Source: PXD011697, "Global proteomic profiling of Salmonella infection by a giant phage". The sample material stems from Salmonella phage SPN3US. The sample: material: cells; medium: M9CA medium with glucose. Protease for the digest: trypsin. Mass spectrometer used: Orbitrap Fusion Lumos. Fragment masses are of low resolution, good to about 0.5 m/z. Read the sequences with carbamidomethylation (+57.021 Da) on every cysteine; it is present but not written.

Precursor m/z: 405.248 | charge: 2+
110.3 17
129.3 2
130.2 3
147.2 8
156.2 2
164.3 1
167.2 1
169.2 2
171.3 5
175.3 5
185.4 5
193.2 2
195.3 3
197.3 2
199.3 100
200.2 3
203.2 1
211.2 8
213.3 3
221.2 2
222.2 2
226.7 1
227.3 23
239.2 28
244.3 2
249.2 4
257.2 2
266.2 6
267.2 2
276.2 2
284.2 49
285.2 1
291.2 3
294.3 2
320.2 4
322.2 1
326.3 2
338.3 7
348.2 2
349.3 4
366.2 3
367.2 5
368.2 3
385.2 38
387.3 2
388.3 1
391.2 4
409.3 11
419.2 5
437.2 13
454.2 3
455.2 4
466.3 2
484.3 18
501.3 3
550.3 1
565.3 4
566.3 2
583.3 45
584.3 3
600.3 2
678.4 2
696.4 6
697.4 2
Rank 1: LIVVTHQ - firm, 99%
Calculated mass: 808.4807 Da
Cleavages seen: 6 of 6
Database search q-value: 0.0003
Ions assigned:
147.2 → y(1)+
284.2 → y(2)+
385.2 → y(3)+
484.3 → y(4)+
583.3 → y(5)+
696.4 → y(6)+
227.3 → b(2)+
326.3 → b(3)+
266.2 → y(2)-H2O+
367.2 → y(3)-H2O+
466.3 → y(4)-H2O+
565.3 → y(5)-H2O+
678.4 → y(6)-H2O+
199.3 → a(2)+
110.3 → Imm-H
584.3 → y(5)+ isotope
697.4 → y(6)+ isotope